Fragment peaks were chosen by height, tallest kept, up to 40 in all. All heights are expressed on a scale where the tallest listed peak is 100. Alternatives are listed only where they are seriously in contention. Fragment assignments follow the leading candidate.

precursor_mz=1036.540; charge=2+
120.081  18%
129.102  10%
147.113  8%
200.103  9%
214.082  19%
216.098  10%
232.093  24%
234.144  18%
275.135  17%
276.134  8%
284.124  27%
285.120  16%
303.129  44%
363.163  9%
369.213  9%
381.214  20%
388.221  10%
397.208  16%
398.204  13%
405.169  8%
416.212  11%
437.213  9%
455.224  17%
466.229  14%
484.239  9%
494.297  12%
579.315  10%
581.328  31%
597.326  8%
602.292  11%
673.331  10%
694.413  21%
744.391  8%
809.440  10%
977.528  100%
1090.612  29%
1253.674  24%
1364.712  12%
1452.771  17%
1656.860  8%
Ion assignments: {"y9": 977.528, "b4": 303.129, "y5": 581.328, "y10": 1090.612, "internal-PAD": 284.124, "b3": 232.093, "y11": 1253.674, "y6": 694.413, "y3": 381.214, "b3-H2O": 214.082, "imm(F)": 120.081, "y2": 234.144, "b6-H2O": 455.224, "y13": 1452.771, "a4": 275.135, "internal-LPAD": 397.208, "b4-H2O": 285.120, "b5-H2O": 398.204, "y12-NH3": 1364.712, "y4": 494.297, "b5": 416.212, "b7-H2O": 602.292, "b8-H2O": 673.331, "a5": 388.221, "y7": 809.440, "internal-SGA": 216.098, "y1-H2O": 129.102, "internal-AQY": 363.163, "internal-PADIS": 484.239, "internal-AQ": 200.103, "internal-PADISL": 597.326, "y1": 147.113, "y15": 1656.860, "internal-GFA": 276.134}
First choice: SSGALGFAQYLPADISLFSK
ID confidence: almost certain, 99%
Monoisotopic mass: 2071.0626 Da
Intensity explained: 92%
Backbone bonds with an ion: 14 of 19
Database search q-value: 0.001
Observed mass: 2071.065 Da
Order not fixed by the main ion series: S1-G3, G6-F7, A8-Q9, P12-A13

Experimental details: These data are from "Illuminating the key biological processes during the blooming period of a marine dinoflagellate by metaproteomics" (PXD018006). The sample was sourced from Prorocentrum donghaiense. Conditions of this sample: material: cells (field phytoplankton); setting: coastal sea, dinoflagellate bloom area; extract: tryptic peptides, high-pH reversed-phase fraction. Digested with trypsin. Fragment spectra were generated by HCD and measured on Q Exactive HF.